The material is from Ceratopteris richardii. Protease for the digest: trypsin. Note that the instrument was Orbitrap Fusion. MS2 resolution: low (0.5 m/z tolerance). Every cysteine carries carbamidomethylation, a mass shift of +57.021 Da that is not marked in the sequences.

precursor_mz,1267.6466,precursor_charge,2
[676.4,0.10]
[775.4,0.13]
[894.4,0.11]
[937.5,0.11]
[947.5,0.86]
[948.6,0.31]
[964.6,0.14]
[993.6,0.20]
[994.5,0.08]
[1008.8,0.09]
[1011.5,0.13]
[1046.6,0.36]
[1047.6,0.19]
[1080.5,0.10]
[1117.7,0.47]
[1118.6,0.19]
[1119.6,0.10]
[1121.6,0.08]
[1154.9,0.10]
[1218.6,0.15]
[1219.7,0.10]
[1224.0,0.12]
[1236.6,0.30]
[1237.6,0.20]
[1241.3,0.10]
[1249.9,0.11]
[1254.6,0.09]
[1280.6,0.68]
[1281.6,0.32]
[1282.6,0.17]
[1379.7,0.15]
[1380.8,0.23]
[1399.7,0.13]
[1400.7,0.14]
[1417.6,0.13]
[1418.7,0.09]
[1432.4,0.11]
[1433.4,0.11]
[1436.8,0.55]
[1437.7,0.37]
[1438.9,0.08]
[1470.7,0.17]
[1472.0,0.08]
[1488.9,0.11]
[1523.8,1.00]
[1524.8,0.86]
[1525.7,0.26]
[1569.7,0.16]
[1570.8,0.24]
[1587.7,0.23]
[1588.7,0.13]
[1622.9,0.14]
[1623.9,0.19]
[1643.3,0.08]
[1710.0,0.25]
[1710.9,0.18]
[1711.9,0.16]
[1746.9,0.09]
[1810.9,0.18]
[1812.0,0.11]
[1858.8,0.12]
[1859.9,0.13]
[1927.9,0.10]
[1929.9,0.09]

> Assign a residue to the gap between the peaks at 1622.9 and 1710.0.
The spacing of 87.1 matches serine (S), whose residue mass is 87.0.

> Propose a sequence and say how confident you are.
1) VDSFFQTSVSGVYAVGDVATFPLK - 99%

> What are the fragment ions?
mz,ion
676.4,y6
775.4,y7
894.4,b8-H2O
947.5,y9
948.6,y9 isotope
1011.5,b9
1046.6,y10
1047.6,y10 isotope
1080.5,b10-H2O
1117.7,y11
1118.6,y11 isotope
1236.6,b12-H2O
1254.6,b12
1280.6,y12
1281.6,y12 isotope
1379.7,y13
1399.7,b13-H2O
1400.7,b13-NH3
1417.6,b13
1418.7,b13 isotope
1436.8,y14
1437.7,y14 isotope
1470.7,b14-H2O
1523.8,y15
1524.8,y15 isotope
1569.7,b15-H2O
1570.8,b15-NH3
1587.7,b15
1588.7,b15 isotope
1622.9,y16
1710.0,y17
1710.9,y17 isotope
1810.9,y18
1812.0,y18 isotope
1858.8,b18
1859.9,b18 isotope
1929.9,b19

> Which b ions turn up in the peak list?
b9, b12, b13, b15, b18 and b19.

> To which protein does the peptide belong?
monodehydroascorbate reductase (NADH) (KP509_33G027500, A0A8T2QPE0), residues 281 to 304.

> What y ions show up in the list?
y6, y7, y9, y10, y11, y12, y13, y14, y15, y16, y17 and y18.

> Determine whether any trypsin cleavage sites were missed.
No, none.